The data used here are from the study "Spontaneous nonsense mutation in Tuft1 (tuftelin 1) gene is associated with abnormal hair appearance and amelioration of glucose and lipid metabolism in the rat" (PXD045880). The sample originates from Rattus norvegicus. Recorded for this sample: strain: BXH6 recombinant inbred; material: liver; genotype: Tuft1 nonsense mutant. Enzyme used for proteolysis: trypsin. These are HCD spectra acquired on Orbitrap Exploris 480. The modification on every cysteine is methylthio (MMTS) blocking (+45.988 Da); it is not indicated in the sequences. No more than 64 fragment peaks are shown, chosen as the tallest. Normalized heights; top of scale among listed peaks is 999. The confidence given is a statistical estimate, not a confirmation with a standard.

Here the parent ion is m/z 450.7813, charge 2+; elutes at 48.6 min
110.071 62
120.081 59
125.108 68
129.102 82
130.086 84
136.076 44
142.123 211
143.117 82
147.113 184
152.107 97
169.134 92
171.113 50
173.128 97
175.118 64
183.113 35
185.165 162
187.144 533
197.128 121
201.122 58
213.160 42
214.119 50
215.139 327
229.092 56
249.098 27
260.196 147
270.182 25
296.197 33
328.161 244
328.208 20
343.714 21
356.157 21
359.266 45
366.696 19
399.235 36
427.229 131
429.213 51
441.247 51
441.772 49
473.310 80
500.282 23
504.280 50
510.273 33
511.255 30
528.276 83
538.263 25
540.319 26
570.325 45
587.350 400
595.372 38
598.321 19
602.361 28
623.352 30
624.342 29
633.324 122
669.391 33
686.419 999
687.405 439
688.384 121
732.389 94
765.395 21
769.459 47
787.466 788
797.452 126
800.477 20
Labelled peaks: [(147.113, "y1"), (260.196, "y2"), (359.266, "y3"), (473.310, "y4"), (587.350, "y5"), (686.419, "y6"), (343.714, "y6²⁺"), (787.466, "y7"), (215.139, "b2"), (129.102, "y1-H2O"), (130.086, "y1-NH3"), (570.325, "y5-NH3"), (669.391, "y6-NH3"), (769.459, "y7-H2O"), (197.128, "b2-H2O"), (296.197, "b3-H2O"), (623.352, "b6-H2O"), (187.144, "a2"), (441.772, "precursor-H2O²⁺"), (173.128, "int TV-CO"), (183.113, "int TV-H2O"), (185.165, "int VL-CO"), (201.122, "int TV"), (213.160, "int VL"), (214.119, "int VN"), (229.092, "int NN"), (328.161, "int VNN"), (427.229, "int VNNV"), (441.247, "int NNVL")]
Leading candidate: LTVNNVLK
Probability: 99%
Also possible: none in contention
Modifications: none; Molecular formula: C40H73N11O12; Calculated mass: 899.5440 Da; Precursor mass error: +4.5 ppm; Explained intensity: 68%; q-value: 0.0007; From protein: Transferrin receptor protein 1 (Tfrc, Q99376); Position in protein: 376-383; Protein's organism: Rattus norvegicus; Precursor neutral mass: 899.548 Da; Order taken from the database: none